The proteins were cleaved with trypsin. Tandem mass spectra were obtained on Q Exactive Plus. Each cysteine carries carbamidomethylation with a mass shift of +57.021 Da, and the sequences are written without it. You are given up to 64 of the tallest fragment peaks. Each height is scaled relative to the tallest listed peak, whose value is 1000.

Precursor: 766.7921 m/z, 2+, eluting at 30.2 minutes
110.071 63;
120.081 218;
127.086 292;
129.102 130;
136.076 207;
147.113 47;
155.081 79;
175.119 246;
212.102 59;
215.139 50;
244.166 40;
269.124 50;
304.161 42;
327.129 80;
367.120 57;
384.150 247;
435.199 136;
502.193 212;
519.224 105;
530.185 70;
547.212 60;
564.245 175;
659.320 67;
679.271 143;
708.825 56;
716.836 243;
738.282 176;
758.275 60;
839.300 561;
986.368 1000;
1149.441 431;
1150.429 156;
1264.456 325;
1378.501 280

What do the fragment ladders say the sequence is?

The neutral mass calculated from the precursor m/z 766.7921 and charge 2+ is 1531.570 Da.

y ladder, starting at 19.018 for water plus a proton, read from the C-terminus:
y1 175.119: +156.101 = R
y2 304.161: +129.042 = E
y3 435.199: +131.038 = M
y4 564.245: +129.046 = E
y5 679.271: +115.026 = D
y6 839.300: +160.029 = C(+57.02)
y7 986.368: +147.068 = F
y8 1149.441: +163.073 = Y
y9 1264.456: +115.015 = D
y10 1378.501: +114.045 = N
Whole peptide (MH+) minus the last y ion: 154.08 = a gap consistent with G + P

The b series is read from the N-terminus and starts from a proton (1.007):
b2 155.081: +154.074 = a gap consistent with G + P
b3 269.124: +114.043 = N
b4 384.150: +115.026 = D
b5 547.212: +163.062 = Y

So far the sequence reads <154.074>NDYFCDEMER, with masses in place of the unread parts.

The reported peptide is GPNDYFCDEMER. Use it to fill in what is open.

Gap 154.074 -> GP (154.074)
Whole peptide: calculated 1531.571 Da, measured 1531.570.

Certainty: 99%
Peak labels:
175.119 y1 +R
304.161 y2 +E
435.199 y3 +M
564.245 y4 +E
679.271 y5 +D
839.300 y6 +C
986.368 y7 +F
1149.441 y8 +Y
1264.456 y9 +D
1378.501 y10 +N
738.282 y11 2+ +P
155.081 b2 +GP
269.124 b3 +N
384.150 b4 +D
547.212 b5 +Y
367.120 b4-NH3
530.185 b5-NH3
127.086 a2
758.275 prec-NH3 2+
212.102 internal PN
327.129 internal PND
120.081 immonium F
136.076 immonium Y